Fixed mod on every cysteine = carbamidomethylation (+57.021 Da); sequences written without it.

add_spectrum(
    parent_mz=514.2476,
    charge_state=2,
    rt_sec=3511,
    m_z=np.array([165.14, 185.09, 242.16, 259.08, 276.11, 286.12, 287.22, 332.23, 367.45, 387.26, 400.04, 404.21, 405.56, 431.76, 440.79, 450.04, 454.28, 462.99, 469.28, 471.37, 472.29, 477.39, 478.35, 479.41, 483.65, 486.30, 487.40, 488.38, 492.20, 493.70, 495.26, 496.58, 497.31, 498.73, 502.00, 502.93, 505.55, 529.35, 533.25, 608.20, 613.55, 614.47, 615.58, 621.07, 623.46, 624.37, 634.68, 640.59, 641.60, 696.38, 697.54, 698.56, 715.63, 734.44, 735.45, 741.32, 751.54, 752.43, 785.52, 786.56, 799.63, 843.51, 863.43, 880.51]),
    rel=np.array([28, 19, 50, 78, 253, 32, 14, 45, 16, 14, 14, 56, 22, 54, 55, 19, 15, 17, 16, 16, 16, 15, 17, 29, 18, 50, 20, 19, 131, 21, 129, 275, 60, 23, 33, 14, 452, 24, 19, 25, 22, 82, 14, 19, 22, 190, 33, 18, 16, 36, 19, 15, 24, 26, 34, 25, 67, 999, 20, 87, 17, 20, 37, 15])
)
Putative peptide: FQQEYFR(+10.01) [99%]
Mods: a heavy SILAC label on R7
Formula: C42[13C]6H64N8[15N]4O13
Monoisotopic mass: 1026.4798 Da
Mass error: +0.8 ppm
Explained intensity: 59%
Cleavages seen: 5 of 6
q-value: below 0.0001
Source protein: Putative long chain fatty acid-CoA ligase VraA (NWMN_0123, A0A0H3K687)
Residues: 6-12
Annotation:
m/z 259.08: b2-NH3
m/z 276.11: b2
m/z 332.23: y2
m/z 404.21: b3
m/z 440.79: y6++
m/z 495.26: y3
m/z 505.55: precursor-H2O++
m/z 624.37: y4
m/z 696.38: b5
m/z 697.54: b5 13C
m/z 734.44: y5-H2O
m/z 735.45: y5-NH3
m/z 752.43: y5
m/z 863.43: y6-NH3

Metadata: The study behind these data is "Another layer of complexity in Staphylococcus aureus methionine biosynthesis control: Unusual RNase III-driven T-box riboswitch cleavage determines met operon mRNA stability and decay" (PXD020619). The sample derives from Staphylococcus aureus subsp. aureus str. Newman. The digest was prepared with trypsin. The data were collected using CID fragmentation. Fragment tolerance: 0.5 m/z.